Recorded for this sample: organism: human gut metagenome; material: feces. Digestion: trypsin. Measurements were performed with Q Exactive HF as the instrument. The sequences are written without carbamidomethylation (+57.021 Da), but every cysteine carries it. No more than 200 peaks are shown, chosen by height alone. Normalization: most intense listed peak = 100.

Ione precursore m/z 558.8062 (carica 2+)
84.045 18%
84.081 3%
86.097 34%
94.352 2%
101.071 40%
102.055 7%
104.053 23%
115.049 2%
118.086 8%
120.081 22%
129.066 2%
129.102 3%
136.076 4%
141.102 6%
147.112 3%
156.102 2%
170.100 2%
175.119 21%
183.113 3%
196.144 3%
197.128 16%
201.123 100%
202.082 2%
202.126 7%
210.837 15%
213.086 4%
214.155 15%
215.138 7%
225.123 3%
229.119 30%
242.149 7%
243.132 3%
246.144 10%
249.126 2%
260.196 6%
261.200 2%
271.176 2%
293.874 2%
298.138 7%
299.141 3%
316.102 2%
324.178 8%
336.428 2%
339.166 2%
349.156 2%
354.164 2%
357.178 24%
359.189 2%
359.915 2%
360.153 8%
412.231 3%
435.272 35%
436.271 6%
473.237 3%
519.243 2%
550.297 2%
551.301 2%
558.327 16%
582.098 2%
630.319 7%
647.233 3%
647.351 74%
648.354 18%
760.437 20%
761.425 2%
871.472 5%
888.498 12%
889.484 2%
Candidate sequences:
1. DIQIPDFLR (confident, 99%)
Molecular formula: C51H81N13O15
Bond coverage: 6 of 8
Fragment ions:
mz,ion
175.119,y1
435.272,y3
550.297,y4
647.351,y5
324.178,y5²⁺
760.437,y6
888.498,y7
229.119,b2
357.178,b3
271.176,y2-NH3
630.319,y5-NH3
871.472,y7-NH3
339.166,b3-H2O
201.123,a2
213.086,int(PD)
214.155,int(IQ-CO)
242.149,int(IQ)
360.153,int(PDF)
473.237,int(IPDF)
84.045,immonium Q-NH3
86.097,immonium L/I
101.071,immonium Q
120.081,immonium F
202.126,a2+i
436.271,y3+i
648.354,y5+i